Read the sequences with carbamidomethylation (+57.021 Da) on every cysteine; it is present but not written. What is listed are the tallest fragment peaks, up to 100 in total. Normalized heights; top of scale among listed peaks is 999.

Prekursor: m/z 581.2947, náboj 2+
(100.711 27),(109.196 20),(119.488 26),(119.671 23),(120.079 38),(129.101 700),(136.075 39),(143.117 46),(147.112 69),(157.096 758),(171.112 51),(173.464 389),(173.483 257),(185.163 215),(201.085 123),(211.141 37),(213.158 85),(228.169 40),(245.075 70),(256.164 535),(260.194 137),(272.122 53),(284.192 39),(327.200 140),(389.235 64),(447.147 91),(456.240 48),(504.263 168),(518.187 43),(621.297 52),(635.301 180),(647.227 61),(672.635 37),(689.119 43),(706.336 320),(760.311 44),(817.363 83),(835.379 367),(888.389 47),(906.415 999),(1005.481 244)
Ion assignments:
147.112  y1
260.194  y2
389.235  y3
504.263  y4
635.301  y5
706.336  y6
835.379  y7
906.415  y8
1005.481  y9
157.096  b1
256.164  b2
327.200  b3
456.240  b4
817.363  y7-H2O
129.101  a1
228.169  a2
143.117  int. VA-CO
171.112  int. VA
201.085  int. AE
245.075  int. DE
272.122  int. AEA
447.147  int. EAMD
Interpretation: (carb)-LVAEAMDELK
Probability: 90%
Mods: carbamylation on the N-terminus; Elemental formula: C49H84N12O18S; Bonds covered: 9 of 9; Measured neutral mass: 1160.575 Da; Stretches of unproven order: none

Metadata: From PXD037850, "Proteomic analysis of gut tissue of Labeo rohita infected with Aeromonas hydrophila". Sample from Labeo rohita. Conditions of this sample: material: intestine tissue; treatment: vehicle (PBS injection); time: 48 hours post infection. Peptides were generated by digestion with trypsin. The fragmentation method was HCD, and the measurements were made on Orbitrap Fusion.